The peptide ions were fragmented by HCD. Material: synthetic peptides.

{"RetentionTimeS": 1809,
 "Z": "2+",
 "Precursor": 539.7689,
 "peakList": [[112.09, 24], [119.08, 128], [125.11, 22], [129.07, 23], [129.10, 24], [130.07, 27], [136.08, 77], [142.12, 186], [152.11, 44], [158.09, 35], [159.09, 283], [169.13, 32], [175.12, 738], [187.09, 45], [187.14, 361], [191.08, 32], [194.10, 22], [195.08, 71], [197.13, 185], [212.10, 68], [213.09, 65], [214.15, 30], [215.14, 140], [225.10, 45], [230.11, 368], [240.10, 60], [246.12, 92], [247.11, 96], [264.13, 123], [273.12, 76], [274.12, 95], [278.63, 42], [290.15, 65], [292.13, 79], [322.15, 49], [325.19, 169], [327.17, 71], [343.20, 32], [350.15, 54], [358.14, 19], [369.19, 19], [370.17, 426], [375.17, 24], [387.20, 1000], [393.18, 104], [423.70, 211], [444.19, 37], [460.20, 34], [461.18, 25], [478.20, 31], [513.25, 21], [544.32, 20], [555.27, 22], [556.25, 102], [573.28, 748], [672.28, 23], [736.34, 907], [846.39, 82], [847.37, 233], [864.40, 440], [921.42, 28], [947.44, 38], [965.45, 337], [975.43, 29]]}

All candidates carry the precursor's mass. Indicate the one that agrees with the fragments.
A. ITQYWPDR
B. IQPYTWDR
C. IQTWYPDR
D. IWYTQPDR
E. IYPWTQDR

A

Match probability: 99%
Annotation:
* 175.12 = y1
* 290.15 = y2
* 387.20 = y3
* 573.28 = y4
* 736.34 = y5
* 864.40 = y6
* 965.45 = y7
* 215.14 = b2
* 343.20 = b3
* 158.09 = y1-NH3
* 273.12 = y2-NH3
* 369.19 = y3-H2O
* 370.17 = y3-NH3
* 555.27 = y4-H2O
* 556.25 = y4-NH3
* 278.63 = y4-NH3(2+)
* 846.39 = y6-H2O
* 847.37 = y6-NH3
* 423.70 = y6-H2O(2+)
* 947.44 = y7-H2O
* 197.13 = b2-H2O
* 325.19 = b3-H2O
* 187.14 = a2
* 212.10 = int. TQ-H2O
* 213.09 = int. PD
* 230.11 = int. TQ
* 264.13 = int. QY-CO
* 292.13 = int. QY
* 322.15 = int. YW-CO
* 350.15 = int. YW
* 375.17 = int. TQY-H2O
* 393.18 = int. TQY
* 478.20 = int. QYW
* 112.09 = Imm-R-NH3
* 136.08 = Imm-Y
* 159.09 = Imm-W